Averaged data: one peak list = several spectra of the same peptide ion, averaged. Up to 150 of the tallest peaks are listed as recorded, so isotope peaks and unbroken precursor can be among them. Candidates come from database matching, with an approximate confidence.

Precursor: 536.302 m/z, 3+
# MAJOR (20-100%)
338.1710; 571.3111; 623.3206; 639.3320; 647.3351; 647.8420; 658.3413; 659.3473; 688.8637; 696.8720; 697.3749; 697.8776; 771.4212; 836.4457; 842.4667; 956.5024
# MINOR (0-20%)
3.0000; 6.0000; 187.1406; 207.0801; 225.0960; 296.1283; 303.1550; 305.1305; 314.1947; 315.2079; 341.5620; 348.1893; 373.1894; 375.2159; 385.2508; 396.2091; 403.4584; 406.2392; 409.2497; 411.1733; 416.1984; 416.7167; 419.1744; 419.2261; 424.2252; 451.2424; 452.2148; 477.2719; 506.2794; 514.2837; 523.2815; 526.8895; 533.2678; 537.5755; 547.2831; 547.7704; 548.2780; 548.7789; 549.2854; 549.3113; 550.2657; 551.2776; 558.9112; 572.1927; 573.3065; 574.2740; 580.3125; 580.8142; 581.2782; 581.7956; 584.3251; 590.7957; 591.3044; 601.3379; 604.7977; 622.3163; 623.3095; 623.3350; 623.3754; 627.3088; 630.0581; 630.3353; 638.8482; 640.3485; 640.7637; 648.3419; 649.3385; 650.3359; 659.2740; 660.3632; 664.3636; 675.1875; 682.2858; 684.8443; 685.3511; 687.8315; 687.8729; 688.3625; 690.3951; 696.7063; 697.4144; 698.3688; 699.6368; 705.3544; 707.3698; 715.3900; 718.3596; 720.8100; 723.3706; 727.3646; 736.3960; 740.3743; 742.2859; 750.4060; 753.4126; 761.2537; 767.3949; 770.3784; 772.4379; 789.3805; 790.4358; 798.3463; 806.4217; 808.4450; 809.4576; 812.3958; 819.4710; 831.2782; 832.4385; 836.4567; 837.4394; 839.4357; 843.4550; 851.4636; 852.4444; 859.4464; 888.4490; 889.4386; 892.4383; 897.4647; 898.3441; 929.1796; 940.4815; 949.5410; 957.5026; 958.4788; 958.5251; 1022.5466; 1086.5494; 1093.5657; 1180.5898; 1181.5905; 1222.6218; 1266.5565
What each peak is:
- 187.1406: a2
- 338.1710: internal LSH
- 385.2508: y3
- 452.2148: internal LSHN
- 514.2837: y4
- 571.3111: y5
- 581.7956: y11-H2O^2
- 590.7957: y11^2
- 591.3044: y11^2+i
- 647.3351: y12^2
- 647.8420: y12^2+i
- 648.3419: y12^2+2i
- 658.3413: y6
- 659.3473: y6+i
- 687.8729: y13-H2O^2
- 688.3625: y13-NH3^2
- 688.8637: y13-NH3^2+i
- 696.8720: y13^2
- 697.3749: y13^2+i
- 697.8776: y13^2+2i
- 698.3688: y13^2+3i
- 753.4126: y14^2
- 771.4212: y7
- 808.4450: a8
- 809.4576: a8+i
- 836.4567: b8
- 842.4667: y8
- 949.5410: b9
- 956.5024: y9
- 957.5026: y9+i
- 1093.5657: b11
- 1180.5898: y11
- 1222.6218: b12
What it could be:
- TLVLSHNALSGEIPR 0.99
Formula: C70H119N21O22
Calculated mass: 1605.8839 Da
Explained intensity: 44%
Bonds covered: 11 of 14

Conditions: Species of origin: Zea mays. Fragmentation = CID.